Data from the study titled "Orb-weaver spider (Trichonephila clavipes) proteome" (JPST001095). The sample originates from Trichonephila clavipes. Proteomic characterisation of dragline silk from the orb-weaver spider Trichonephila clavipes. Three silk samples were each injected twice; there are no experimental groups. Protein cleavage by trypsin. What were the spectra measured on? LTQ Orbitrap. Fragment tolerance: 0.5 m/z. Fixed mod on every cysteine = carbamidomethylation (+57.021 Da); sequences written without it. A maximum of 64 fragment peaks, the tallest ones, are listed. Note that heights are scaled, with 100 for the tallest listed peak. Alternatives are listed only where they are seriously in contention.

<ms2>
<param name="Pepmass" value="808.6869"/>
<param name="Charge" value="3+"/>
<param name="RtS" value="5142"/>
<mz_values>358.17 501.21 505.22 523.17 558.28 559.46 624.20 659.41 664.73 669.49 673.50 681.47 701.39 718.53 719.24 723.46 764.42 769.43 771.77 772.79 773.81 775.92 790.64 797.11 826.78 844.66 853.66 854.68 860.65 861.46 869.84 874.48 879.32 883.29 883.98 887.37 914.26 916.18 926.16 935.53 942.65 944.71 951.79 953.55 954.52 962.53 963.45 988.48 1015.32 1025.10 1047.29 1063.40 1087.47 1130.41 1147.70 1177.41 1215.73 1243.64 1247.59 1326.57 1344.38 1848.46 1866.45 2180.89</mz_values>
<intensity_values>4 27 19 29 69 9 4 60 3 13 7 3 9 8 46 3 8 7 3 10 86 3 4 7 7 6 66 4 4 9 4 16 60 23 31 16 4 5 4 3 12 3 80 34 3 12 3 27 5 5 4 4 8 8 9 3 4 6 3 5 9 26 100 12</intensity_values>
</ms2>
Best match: CQSFPVCPSNCVTDITGPCPK
Match probability: 99%
Chemical formula: C100H158N28O34S4; Monoisotopic mass: 2423.0378 Da; Mass error: +0.4 ppm; Explained intensity: 73%; Precursor neutral mass: 2423.039 Da
Annotated peaks:
  501.21 y(4)
  558.28 y(5)
  659.41 y(6)
  887.37 y(8)
  988.48 y(9)
  1087.47 y(10)
  1247.59 y(11)
  624.20 y(11)²⁺
  681.47 y(12)²⁺
  773.81 y(14)²⁺
  853.66 y(15)²⁺
  951.79 y(17)²⁺
  1025.10 y(18)²⁺
  523.17 b(4)
  879.32 b(7)
  1063.40 b(9)
  1177.41 b(10)
  669.49 b(11)²⁺
  769.43 b(13)²⁺
  826.78 b(14)²⁺
  883.29 b(15)²⁺
  962.53 b(17)²⁺
  2180.89 b(19)
  764.42 y(14)-H2O²⁺
  942.65 y(17)-H2O²⁺
  358.17 b(3)-H2O
  505.22 b(4)-H2O
  701.39 b(6)-H2O
  861.46 b(7)-H2O
  874.48 b(15)-H2O²⁺
  953.55 b(17)-H2O²⁺
  1130.41 b(20)-H2O²⁺
  719.24 b(6) or b(12)²⁺
  559.46 y(5) isotope